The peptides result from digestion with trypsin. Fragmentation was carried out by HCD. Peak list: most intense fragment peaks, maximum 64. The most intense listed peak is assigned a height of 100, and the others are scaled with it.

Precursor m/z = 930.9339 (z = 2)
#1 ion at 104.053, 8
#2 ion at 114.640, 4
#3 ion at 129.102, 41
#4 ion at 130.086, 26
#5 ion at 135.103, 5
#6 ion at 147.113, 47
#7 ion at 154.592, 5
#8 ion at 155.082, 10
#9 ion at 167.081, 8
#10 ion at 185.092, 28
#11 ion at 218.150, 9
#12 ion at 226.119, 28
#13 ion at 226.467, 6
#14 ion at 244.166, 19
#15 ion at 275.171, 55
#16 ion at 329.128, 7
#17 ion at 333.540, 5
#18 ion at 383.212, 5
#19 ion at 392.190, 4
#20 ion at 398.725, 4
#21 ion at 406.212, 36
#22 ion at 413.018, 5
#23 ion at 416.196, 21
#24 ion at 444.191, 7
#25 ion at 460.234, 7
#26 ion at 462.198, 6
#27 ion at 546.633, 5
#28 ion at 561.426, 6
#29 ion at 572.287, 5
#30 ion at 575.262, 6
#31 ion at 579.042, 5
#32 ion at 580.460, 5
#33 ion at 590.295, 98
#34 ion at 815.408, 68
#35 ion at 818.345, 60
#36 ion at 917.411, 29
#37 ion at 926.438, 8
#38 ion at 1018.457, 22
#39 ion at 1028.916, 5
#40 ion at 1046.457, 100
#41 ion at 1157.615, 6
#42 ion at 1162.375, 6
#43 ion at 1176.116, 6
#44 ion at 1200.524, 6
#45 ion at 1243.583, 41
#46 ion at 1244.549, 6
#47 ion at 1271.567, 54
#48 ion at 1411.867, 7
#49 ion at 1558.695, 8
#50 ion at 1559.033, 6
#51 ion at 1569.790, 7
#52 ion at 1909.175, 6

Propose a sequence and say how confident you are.
MTARDQDVEPGAPSMGAK
Match confidence: near certain
Other candidates: none in contention

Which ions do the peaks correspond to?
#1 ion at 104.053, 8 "immonium M"
#2 ion at 114.640, 4 "?"
#3 ion at 129.102, 41 "y1-H2O"
#4 ion at 130.086, 26 "y1-NH3"
#5 ion at 135.103, 5 "?"
#6 ion at 147.113, 47 "y1"
#7 ion at 154.592, 5 "?"
#8 ion at 155.082, 10 "internal-PG"
#9 ion at 167.081, 8 "internal-PS-H2O"
#10 ion at 185.092, 28 "internal-PS"
#11 ion at 218.150, 9 "y2"
#12 ion at 226.119, 28 "internal-PGA"
#13 ion at 226.467, 6 "?"
#14 ion at 244.166, 19 "?"
#15 ion at 275.171, 55 "y3"
#16 ion at 329.128, 7 "?"
#17 ion at 333.540, 5 "?"
#18 ion at 383.212, 5 "?"
#19 ion at 392.190, 4 "?"
#20 ion at 398.725, 4 "?"
#21 ion at 406.212, 36 "y4"
#22 ion at 413.018, 5 "?"
#23 ion at 416.196, 21 "?"
#24 ion at 444.191, 7 "internal-PSMGA"
#25 ion at 460.234, 7 "b4"
#26 ion at 462.198, 6 "?"
#27 ion at 546.633, 5 "?"
#28 ion at 561.426, 6 "?"
#29 ion at 572.287, 5 "y6-H2O"
#30 ion at 575.262, 6 "b5"
#31 ion at 579.042, 5 "?"
#32 ion at 580.460, 5 "?"
#33 ion at 590.295, 98 "y6"
#34 ion at 815.408, 68 "y9"
#35 ion at 818.345, 60 "b7"
#36 ion at 917.411, 29 "b8"
#37 ion at 926.438, 8 "y10-H2O"
#38 ion at 1018.457, 22 "a9"
#39 ion at 1028.916, 5 "?"
#40 ion at 1046.457, 100 "b9"
#41 ion at 1157.615, 6 "?"
#42 ion at 1162.375, 6 "?"
#43 ion at 1176.116, 6 "?"
#44 ion at 1200.524, 6 "b11"
#45 ion at 1243.583, 41 "?"
#46 ion at 1244.549, 6 "?"
#47 ion at 1271.567, 54 "b12"
#48 ion at 1411.867, 7 "?"
#49 ion at 1558.695, 8 "?"
#50 ion at 1559.033, 6 "?"
#51 ion at 1569.790, 7 "?"
#52 ion at 1909.175, 6 "?"

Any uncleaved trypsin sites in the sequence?
Missed sites: 1, after R4.

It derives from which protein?
Bifunctional glutamate/proline--tRNA ligase (Eprs1, Q8CGC7), residues 1460 to 1477.

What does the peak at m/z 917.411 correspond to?
Peak at m/z 917.411, assigned b8: the first 8 residues (MTARDQDV), charge 1+.